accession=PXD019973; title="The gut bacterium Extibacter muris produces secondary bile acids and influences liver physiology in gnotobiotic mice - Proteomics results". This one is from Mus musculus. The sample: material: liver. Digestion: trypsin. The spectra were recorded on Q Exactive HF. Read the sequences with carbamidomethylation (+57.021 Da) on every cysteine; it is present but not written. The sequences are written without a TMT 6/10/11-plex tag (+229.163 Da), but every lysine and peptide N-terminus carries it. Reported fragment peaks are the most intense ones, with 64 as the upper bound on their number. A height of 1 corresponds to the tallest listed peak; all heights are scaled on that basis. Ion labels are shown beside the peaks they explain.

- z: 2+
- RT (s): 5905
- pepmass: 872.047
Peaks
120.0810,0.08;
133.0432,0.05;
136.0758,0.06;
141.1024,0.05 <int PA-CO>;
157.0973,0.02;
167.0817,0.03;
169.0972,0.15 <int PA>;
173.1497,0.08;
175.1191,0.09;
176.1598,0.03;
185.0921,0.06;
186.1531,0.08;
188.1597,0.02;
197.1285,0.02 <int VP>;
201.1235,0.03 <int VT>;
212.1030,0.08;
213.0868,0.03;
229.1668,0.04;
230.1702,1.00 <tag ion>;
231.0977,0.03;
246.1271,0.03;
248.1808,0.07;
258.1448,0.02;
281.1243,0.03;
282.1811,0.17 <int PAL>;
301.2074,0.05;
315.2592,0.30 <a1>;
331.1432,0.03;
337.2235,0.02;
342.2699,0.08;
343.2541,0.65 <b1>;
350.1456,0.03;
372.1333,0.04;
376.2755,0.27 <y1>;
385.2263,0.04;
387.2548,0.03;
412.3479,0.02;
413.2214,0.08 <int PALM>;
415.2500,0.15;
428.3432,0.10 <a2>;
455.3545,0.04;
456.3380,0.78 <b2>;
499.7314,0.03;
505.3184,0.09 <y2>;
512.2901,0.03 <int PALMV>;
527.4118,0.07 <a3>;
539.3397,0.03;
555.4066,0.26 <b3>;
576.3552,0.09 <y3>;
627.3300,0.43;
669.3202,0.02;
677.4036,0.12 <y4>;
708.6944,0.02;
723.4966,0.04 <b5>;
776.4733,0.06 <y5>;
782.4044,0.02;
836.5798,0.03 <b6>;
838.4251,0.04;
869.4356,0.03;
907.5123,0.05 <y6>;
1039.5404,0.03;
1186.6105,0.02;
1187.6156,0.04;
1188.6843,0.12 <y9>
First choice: ILVPALMVTAEK (confident)
Mods: only the fixed ones
Calculated mass: 1742.0782 Da
Bonds covered: 10 of 11
From protein: Bifunctional epoxide hydrolase 2 (Ephx2, P34914)
Residues: 483-494
Organism: Mus musculus
Measured neutral mass: 1742.079 Da
Probable second peptide in the scan: ANPDPNCCLGVFGLSLYTTER, charge 3, m/z 871.76; its peaks: y1 175.12, b2 415.25, b4 627.33, y5 669.32, y6 782.40, b6 838.43, y7 869.44, y9 1039.54, y10 1186.61